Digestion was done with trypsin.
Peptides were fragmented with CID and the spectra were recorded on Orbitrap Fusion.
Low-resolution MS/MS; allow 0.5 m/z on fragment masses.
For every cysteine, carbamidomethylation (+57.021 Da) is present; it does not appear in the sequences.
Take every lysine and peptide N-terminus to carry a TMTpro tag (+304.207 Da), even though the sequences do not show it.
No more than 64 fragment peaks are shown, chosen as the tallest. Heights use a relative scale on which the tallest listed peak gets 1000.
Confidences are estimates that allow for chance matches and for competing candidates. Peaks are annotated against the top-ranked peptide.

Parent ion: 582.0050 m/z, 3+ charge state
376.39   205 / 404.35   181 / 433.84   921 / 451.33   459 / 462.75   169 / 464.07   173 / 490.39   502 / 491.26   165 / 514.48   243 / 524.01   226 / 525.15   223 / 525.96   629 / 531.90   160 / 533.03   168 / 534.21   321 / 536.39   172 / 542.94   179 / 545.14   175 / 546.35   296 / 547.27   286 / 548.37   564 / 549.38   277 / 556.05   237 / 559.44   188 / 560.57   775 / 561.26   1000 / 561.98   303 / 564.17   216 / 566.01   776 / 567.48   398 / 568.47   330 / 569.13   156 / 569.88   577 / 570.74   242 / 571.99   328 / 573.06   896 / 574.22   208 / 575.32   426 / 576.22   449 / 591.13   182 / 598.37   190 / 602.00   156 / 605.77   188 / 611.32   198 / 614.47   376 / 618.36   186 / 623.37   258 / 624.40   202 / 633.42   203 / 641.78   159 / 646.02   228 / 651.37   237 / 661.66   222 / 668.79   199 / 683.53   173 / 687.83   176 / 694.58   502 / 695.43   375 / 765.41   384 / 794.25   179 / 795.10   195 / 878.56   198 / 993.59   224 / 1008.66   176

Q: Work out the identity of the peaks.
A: 623.37 y_5 | 694.58 y_6 +A | 765.41 y_7 +A | 878.56 y_8 +I | 993.59 y_9 +D | 566.01 y_10²⁺ +H | 404.35 b_1 +V | 614.47 b_3 +PI | 433.84 b_5²⁺ +HD | 490.39 b_6²⁺ +I | 525.96 b_7²⁺ +A | 561.26 b_8²⁺ +A | 376.39 b_4²⁺ or a_1 | 576.22 prec-H2O³⁺

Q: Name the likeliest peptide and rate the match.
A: VPIHDIAAVSYVR
P(correct): 0.99

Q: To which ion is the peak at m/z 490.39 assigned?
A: Identity of m/z 490.39: b_6²⁺ - the first 6 residues (VPIHDI), charge 2+.

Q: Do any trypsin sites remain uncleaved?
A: The peptide contains none.

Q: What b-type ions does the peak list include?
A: b1, b3, b5, b6, b7 and b8.

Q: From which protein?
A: Cerebral cavernous malformations 2 protein (CCM2, Q9BSQ5), residues 134 to 146.